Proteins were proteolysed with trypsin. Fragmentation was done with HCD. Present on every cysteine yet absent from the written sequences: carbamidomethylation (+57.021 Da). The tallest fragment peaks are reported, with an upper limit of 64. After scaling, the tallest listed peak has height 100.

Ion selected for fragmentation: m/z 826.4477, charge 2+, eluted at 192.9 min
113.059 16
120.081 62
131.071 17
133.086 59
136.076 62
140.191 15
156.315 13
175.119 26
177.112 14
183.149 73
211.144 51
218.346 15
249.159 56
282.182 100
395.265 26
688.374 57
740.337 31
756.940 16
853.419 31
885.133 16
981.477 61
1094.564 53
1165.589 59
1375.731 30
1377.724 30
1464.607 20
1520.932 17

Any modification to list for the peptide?
No reportable modification.

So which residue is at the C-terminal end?
Arginine, R.

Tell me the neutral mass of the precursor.
1650.881 Da, the result of (m/z minus 1.00728) times 2.

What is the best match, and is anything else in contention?
  LYPLAIQICEYLR	99%

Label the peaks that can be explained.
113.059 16 ?
120.081 62 ?
131.071 17 ?
133.086 59 ?
136.076 62 imm Y
140.191 15 ?
156.315 13 ?
175.119 26 y1
177.112 14 ?
183.149 73 int PL-CO
211.144 51 int PL
218.346 15 ?
249.159 56 a2
282.182 100 int PLA
395.265 26 int PLAI
688.374 57 y11^2
740.337 31 y5
756.940 16 ?
853.419 31 y6
885.133 16 ?
981.477 61 y7
1094.564 53 y8
1165.589 59 y9
1375.731 30 y11
1377.724 30 ?
1464.607 20 ?
1520.932 17 ?

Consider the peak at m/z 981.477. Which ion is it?
The signal at m/z 981.477 corresponds to y7, namely the last 7 residues (QICEYLR), charge 1+.